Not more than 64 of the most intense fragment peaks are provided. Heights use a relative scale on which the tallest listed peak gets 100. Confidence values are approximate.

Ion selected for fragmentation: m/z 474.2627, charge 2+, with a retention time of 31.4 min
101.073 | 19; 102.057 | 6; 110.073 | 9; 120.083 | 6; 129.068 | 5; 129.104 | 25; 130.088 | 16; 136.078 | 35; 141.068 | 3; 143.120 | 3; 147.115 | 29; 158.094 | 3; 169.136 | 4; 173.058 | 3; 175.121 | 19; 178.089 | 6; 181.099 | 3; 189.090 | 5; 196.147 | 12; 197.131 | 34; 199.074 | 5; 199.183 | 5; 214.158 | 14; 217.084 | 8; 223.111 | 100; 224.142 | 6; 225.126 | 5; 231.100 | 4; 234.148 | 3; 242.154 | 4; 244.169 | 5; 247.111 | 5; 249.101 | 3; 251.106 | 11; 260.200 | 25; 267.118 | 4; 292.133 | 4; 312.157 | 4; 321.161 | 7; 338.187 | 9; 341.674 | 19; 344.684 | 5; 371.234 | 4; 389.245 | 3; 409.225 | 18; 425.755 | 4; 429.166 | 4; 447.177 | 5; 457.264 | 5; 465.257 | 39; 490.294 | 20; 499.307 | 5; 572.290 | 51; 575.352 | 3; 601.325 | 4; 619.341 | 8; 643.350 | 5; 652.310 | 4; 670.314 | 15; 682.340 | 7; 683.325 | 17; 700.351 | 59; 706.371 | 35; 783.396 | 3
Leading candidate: QLSETEIK
Estimated probability: 99%
Calculated mass: 946.4971 Da
Precursor mass error: +14.5 ppm
Taxon: Carnobacterium divergens
Order not fixed by the main ion series: Q1-L2
Annotation:
ion	m/z
y1	147.115
y2	260.200
y3	389.245
y4	490.294
y5	619.341
y6	706.371
b2	242.154
y1-H2O	129.104
y1-NH3	130.088
y3-H2O	371.234
y5-H2O	601.325
y6-H2O++	344.684
b2-H2O	224.142
b2-NH3	225.126
b3-NH3	312.157
b6-H2O	670.314
b7-H2O	783.396
a1	101.073
a2	214.158
prec-H2O++	465.257
int(SETE)	447.177
E immonium	102.057

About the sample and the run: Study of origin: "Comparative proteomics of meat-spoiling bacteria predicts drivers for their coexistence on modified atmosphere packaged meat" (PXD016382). The sample: material: bacterial cells; medium: meat simulation medium; time: exponential growth phase. Digestion was done with trypsin. Instrument: Q Exactive HF-X (fragmentation by HCD).